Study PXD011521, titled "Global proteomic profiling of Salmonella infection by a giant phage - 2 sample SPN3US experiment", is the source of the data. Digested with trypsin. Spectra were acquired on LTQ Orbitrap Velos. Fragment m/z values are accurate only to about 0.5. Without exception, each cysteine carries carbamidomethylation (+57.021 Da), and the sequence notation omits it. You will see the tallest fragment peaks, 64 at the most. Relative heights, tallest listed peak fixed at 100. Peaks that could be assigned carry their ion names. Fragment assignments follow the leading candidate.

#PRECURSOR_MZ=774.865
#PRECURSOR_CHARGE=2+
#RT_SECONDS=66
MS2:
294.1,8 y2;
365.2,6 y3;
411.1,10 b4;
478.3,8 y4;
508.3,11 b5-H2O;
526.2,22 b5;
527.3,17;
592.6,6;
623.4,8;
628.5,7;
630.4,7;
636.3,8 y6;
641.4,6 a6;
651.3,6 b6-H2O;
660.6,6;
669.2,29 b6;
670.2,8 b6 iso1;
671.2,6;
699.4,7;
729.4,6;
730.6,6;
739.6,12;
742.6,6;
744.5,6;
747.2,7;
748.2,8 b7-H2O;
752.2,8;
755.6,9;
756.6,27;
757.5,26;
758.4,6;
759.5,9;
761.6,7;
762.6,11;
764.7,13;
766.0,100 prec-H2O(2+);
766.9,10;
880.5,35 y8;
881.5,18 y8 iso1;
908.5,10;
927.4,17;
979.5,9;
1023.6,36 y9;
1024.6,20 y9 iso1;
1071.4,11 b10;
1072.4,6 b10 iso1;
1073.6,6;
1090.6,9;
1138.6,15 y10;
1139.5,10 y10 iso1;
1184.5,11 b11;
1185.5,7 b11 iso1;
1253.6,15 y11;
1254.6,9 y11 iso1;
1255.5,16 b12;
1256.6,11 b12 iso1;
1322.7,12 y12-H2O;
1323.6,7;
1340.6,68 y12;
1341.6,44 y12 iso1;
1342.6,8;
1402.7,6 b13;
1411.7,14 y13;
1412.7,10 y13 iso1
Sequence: HASDDE[+14.0157]PFSALAFK (0.90)
Modifications: methylation on E6
Molecular formula: C70H101N17O23
Share of listed intensity explained: 67%
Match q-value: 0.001
Order taken from the database: P7-F8, S9-A10